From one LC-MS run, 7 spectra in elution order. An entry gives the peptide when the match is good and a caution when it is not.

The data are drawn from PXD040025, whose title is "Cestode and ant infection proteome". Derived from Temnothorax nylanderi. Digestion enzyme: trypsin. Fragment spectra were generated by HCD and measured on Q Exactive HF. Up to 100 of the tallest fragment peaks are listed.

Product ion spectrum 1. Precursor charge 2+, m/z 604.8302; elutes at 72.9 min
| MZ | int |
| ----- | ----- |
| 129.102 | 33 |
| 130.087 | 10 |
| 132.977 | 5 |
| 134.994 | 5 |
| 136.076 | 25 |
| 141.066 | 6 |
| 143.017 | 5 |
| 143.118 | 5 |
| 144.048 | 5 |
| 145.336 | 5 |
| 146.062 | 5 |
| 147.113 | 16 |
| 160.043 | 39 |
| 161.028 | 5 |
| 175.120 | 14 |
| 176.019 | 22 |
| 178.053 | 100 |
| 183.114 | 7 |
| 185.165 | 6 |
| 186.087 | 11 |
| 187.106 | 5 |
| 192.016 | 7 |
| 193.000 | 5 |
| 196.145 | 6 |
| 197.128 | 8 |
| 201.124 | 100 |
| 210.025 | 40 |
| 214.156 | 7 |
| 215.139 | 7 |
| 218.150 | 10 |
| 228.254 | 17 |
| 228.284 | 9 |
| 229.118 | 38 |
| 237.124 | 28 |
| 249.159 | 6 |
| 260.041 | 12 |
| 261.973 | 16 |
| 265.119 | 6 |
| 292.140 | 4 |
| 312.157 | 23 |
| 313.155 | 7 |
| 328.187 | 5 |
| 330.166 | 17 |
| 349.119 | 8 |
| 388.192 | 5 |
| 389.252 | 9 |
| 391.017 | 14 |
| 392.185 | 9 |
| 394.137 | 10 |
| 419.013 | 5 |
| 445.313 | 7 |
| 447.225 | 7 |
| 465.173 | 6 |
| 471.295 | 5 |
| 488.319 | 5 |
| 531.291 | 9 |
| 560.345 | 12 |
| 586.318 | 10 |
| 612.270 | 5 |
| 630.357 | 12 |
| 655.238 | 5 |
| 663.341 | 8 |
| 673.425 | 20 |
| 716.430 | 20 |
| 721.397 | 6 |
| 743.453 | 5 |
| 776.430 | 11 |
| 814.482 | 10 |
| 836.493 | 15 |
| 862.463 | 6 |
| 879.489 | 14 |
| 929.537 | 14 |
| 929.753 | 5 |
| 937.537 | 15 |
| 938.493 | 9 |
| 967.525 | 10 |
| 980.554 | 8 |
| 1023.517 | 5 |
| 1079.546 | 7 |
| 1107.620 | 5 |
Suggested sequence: DLTYIDVK(carb)AK (high, 90%)
Peak labels: y1 (147.113), y2 (218.150), y3 (389.252), y4 (488.319), y6 (716.430), y7 (879.489), b2 (229.118), b3 (330.166), y1-H2O (129.102), y1-NH3 (130.087), y4-NH3 (471.295), y5-NH3 (586.318), y7-NH3 (862.463), b3-H2O (312.157), a2 (201.124), internal IDV (328.187), Imm-Y (136.076)

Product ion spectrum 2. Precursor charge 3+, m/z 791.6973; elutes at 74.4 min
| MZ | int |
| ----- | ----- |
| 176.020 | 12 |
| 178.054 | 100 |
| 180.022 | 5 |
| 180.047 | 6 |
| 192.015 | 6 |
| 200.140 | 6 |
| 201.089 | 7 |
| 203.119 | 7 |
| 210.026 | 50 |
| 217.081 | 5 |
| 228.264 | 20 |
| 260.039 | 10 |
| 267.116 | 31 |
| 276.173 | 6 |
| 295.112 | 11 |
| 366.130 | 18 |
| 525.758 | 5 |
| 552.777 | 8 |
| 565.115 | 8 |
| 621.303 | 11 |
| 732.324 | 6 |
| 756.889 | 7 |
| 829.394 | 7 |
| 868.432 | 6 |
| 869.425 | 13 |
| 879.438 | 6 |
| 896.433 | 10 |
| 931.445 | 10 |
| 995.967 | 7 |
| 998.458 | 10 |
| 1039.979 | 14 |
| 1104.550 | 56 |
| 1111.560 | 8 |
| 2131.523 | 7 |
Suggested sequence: M(ox)FSEAYDTGLHPQEFVNNTR with an M+1 precursor (high, 90%)
Peak labels: y7 (879.438), y9 (1104.550), y9++ (552.777), y10++ (621.303), y13++ (756.889), y16++ (931.445), y17++ (995.967), b2 (295.112), a2 (267.116)

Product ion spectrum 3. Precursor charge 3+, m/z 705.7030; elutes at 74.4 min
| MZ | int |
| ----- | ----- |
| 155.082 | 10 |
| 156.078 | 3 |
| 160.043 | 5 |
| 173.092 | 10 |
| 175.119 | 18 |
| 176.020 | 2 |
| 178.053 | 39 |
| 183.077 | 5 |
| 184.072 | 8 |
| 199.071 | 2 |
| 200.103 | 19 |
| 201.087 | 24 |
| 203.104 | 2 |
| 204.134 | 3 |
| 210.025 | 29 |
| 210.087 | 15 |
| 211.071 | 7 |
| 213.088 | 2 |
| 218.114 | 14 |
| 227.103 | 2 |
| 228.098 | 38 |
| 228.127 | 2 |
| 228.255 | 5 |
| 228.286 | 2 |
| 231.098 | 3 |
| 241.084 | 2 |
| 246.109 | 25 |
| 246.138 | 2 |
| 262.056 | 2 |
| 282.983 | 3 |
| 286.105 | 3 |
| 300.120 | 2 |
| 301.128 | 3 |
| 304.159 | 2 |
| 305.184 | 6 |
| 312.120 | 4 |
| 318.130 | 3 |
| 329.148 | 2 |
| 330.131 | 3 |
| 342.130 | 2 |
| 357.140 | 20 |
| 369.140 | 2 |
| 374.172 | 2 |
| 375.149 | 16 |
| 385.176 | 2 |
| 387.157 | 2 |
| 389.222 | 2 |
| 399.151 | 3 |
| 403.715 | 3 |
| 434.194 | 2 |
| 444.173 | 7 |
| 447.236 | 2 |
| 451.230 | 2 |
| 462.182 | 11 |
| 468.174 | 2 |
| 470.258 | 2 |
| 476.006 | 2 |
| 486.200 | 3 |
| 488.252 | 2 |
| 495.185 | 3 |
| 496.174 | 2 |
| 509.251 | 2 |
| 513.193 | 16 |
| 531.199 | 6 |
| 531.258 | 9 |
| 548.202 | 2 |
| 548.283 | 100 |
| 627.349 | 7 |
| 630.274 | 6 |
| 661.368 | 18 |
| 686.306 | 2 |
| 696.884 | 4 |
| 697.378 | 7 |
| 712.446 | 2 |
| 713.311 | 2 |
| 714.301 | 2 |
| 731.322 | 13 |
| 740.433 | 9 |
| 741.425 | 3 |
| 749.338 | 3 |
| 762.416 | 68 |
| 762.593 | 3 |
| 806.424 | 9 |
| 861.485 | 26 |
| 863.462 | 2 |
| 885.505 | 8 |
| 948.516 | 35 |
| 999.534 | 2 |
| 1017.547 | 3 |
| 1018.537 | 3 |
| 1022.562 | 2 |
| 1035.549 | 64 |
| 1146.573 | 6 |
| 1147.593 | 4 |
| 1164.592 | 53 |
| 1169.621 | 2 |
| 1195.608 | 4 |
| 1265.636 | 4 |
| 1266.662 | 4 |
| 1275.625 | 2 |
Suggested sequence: not identified

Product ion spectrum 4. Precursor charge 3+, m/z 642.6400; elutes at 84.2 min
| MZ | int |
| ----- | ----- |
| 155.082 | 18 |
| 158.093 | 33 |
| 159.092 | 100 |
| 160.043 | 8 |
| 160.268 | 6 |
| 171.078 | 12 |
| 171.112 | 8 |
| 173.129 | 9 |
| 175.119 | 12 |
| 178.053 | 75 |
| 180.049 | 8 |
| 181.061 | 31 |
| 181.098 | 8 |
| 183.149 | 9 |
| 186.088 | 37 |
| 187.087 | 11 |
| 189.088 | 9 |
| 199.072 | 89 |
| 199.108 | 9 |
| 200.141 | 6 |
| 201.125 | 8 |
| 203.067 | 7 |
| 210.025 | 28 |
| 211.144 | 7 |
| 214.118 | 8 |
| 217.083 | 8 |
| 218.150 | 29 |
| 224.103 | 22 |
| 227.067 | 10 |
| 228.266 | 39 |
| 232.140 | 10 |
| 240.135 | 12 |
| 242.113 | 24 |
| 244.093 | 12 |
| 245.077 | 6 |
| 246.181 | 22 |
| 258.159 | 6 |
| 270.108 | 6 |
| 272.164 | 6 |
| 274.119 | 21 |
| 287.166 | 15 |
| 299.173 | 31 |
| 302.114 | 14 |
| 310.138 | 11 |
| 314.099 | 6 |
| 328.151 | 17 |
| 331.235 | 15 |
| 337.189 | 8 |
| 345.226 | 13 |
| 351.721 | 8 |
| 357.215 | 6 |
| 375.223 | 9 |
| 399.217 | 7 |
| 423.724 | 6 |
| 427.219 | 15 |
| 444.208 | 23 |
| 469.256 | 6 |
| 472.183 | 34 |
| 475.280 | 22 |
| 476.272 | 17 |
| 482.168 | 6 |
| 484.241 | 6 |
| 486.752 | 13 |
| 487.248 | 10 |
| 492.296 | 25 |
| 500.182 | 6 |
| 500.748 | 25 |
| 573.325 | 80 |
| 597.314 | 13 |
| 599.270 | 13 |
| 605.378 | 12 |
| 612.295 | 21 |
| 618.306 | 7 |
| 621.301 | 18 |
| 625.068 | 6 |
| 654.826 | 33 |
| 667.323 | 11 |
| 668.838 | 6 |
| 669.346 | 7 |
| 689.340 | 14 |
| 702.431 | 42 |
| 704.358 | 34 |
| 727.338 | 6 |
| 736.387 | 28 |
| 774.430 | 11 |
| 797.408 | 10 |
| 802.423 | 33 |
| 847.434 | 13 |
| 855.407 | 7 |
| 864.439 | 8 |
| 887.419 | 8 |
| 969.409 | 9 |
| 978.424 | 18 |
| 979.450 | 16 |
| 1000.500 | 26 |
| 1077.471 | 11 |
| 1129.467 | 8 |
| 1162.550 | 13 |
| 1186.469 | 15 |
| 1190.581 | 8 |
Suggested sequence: ESDWVDEDTRDFVLAK with an M+1 precursor (very high, 99%)
Peak labels: y2 (218.150), y3 (331.235), y8++ (475.280), y10++ (597.314), y11++ (654.826), y12++ (704.358), y13++ (797.408), b2 (217.083), y2-H2O (200.141), y2-NH3 (201.125), b2-H2O (199.072), b3-H2O (314.099), b4-H2O (500.182), a2 (189.088), Imm-W (159.092)

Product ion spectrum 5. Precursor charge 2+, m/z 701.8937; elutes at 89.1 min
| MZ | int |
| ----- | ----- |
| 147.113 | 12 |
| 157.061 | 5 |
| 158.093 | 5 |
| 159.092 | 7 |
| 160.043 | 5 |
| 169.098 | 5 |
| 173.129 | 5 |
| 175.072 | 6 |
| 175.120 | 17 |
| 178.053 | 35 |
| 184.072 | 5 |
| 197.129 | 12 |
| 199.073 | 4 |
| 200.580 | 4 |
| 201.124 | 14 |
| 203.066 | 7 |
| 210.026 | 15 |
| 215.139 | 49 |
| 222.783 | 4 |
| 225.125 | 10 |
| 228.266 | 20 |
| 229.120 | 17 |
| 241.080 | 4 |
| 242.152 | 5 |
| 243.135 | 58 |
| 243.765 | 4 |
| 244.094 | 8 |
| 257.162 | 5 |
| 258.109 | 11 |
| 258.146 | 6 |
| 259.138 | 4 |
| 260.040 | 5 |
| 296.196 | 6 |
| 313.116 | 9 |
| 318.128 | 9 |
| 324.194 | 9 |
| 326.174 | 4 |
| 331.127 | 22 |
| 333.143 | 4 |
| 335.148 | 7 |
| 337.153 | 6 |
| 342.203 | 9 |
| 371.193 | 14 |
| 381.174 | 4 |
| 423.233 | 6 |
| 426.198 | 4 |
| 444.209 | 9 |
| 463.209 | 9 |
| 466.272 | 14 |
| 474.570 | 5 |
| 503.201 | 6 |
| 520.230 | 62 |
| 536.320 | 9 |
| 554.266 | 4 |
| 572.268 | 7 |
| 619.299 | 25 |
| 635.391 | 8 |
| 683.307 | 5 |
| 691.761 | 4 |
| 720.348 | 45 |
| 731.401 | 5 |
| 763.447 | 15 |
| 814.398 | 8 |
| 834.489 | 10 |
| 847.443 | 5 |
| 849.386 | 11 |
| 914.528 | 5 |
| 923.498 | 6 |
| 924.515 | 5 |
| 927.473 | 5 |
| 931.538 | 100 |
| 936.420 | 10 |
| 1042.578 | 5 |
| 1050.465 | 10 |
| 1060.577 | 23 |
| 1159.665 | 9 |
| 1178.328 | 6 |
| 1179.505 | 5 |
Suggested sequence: ELVEPAGAVIFTR with an M+1 precursor (very high, 99%)
Peak labels: y1 (175.120), y3 (423.233), y4 (536.320), y5 (635.391), y7 (763.447), y8 (834.489), y9 (931.538), y9++ (466.272), y10 (1060.577), y11 (1159.665), b2 (243.135), b3 (342.203), y1-NH3 (158.093), y2-NH3 (259.138), y10-H2O (1042.578), b2-H2O (225.125), b3-H2O (324.194), a2 (215.139), internal VEP (326.174)

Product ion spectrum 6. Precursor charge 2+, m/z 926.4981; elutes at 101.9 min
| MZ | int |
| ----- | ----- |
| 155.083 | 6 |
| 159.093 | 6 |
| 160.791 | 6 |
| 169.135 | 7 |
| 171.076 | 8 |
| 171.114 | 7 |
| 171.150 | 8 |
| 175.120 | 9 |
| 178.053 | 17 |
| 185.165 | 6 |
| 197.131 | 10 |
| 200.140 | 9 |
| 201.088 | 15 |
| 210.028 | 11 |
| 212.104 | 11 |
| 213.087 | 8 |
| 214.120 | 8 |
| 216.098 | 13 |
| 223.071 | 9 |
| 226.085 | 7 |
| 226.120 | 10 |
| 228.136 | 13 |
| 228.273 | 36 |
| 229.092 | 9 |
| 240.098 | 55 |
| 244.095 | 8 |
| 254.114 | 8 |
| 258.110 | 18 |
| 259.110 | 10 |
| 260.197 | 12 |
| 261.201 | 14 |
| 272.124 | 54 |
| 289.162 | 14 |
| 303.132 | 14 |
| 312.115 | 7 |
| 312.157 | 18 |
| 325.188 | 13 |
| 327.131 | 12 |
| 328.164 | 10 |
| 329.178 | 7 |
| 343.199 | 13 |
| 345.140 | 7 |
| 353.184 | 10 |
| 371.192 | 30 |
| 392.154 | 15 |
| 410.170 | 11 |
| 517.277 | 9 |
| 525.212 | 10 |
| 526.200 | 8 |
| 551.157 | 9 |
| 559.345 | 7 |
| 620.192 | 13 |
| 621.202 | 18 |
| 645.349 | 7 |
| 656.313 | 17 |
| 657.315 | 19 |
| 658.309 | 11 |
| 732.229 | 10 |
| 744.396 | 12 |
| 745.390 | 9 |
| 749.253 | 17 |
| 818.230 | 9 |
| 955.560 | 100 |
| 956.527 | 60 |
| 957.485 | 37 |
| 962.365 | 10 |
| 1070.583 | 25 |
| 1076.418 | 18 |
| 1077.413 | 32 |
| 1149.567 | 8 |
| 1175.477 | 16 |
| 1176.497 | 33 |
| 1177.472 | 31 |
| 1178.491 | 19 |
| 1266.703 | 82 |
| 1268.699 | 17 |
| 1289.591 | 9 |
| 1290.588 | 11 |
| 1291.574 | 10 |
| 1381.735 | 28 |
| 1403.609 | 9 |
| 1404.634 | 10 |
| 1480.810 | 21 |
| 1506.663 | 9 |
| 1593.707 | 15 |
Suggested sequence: EAAVVDPVDPEAVITAVR with an M+1 precursor (very high, 99%)
Peak labels: y1 (175.120), y5 (559.345), y9 (955.560), y10 (1070.583), y12 (1266.703), y13 (1381.735), y14 (1480.810), b2 (201.088), b3 (272.124), b4 (371.192), b3-H2O (254.114), b4-H2O (353.184), a4 (343.199), internal VDP (312.157)

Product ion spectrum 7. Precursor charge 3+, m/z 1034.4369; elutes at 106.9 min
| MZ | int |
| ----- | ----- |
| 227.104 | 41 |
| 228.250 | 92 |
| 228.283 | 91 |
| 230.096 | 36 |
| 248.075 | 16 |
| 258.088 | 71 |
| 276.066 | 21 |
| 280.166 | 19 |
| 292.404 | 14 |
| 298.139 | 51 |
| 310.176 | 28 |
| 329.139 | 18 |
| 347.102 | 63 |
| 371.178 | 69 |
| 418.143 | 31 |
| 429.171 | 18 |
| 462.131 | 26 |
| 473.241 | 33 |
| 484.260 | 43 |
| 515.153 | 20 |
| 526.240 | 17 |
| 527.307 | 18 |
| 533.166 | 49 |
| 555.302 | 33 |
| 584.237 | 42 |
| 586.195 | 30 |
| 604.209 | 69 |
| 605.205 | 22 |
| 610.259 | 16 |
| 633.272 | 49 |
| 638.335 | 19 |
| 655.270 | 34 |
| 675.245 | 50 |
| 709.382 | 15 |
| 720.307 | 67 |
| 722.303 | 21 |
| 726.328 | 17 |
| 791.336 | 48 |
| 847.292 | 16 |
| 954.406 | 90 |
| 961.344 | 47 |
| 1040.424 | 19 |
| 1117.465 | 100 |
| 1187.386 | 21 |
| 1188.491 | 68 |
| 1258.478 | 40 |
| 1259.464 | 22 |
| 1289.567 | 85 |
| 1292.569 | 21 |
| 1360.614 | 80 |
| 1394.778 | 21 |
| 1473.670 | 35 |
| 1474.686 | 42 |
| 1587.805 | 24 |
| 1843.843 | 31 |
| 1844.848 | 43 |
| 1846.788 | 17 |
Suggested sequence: DAC(cam)DAAAN(deam)GNPEAPC(cam)LLATAYYASC(cam)YYK (high, 90%)
Peak labels: y2 (310.176), y3 (473.241), y4 (633.272), y5 (720.307), y6 (791.336), y7 (954.406), y8 (1117.465), y9 (1188.491), y10 (1289.567), y11 (1360.614), y12 (1473.670), y15 (1843.843), b3 (347.102), b4 (462.131), b5 (533.166), b6 (604.209), b7 (675.245), b9 (847.292), b10 (961.344), b13 (1258.478), b5-H2O (515.153), b6-H2O (586.195), internal PE (227.104), internal C(cam)D (276.066), internal PEA (298.139), internal PC(cam)L (371.178), internal AC(cam)DA (418.143), internal PC(cam)LL (484.260), internal PC(cam)LLA (555.302), y15 M+1 (1844.848)